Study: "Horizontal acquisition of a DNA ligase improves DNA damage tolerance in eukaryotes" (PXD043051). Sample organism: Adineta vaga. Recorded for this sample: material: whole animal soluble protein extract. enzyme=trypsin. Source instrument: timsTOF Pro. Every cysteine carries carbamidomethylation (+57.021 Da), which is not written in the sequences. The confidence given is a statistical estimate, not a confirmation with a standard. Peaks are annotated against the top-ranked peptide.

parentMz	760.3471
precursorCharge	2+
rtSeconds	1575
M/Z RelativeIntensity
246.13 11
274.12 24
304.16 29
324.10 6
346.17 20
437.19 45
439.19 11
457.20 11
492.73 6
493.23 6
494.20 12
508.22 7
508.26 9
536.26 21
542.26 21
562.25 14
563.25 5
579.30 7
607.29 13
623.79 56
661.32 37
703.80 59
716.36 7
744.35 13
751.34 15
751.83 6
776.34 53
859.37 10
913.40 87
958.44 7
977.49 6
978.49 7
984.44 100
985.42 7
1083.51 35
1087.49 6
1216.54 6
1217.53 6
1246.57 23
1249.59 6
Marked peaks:
y2+	304.16
y4+	562.25
y5+	661.32
y6+	776.34
y7+	913.40
y7++	457.20
y8+	984.44
y8++	492.73
y9+	1083.51
y9++	542.26
y10+	1246.57
y10++	623.79
y11++	703.80
b2+	274.12
b3+	437.19
b4+	536.26
b5+	607.29
b6+	744.35
b7+	859.37
b8+	958.44
b9+	1087.49
b10+	1216.54
a2+	246.13
a5+	579.30
a6+	716.36
precursor-H2O++	751.34
precursor-NH3++	751.83
CY internal	324.10
CYVA internal	494.20
y8++ isotope	493.23
b10+ isotope	1217.53
Candidate sequences:
* LCYVAHDVEEER: 99%
Theoretical neutral mass: 1518.6773 Da
Mass error: +1.5 ppm
Cleavages seen: 10 of 11
Residues whose order the peaks leave open: E11-R12